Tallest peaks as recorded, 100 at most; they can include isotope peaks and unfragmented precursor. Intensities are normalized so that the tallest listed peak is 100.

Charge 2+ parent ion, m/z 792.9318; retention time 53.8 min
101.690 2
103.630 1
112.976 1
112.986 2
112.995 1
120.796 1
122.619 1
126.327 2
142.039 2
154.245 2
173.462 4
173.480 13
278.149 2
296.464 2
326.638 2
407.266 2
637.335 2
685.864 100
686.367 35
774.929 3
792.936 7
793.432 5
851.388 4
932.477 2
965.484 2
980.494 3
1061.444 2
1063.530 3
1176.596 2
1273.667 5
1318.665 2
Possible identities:
1. LTPPLVISEEDLMK | strong, 90%
Modifications: none
Molecular formula: C71H121N15O23S
Precursor error: +0.6 ppm
Bond coverage: 5 of 13
Species: Schizosaccharomyces japonicus
Neutral mass: 1583.849 Da
Order taken from the database: L1-T2, P4-L5, V6-I7, S8-L12, M13-K14
Annotated peaks:
| m/z | ion |
|---|---|
| 278.149 | y2 |
| 407.266 | internal PPLV |
| 637.335 | y11(2+) |
| 685.864 | y12(2+) |
| 686.367 | y12(2+) isotope |
| 851.388 | y7 |
| 1063.530 | y9 |
| 1273.667 | y11 |

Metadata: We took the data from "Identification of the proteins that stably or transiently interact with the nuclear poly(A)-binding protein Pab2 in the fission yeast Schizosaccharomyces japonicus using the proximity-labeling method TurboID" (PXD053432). The sample is from Schizosaccharomyces japonicus. Sample details: material: vegetative cells; genotype: parental strain (untagged); treatment: no bait (parental control); extract: streptavidin enrichment of biotinylated proteins. The sample was digested using trypsin. The instrument was Orbitrap Fusion, and the fragmentation method was HCD.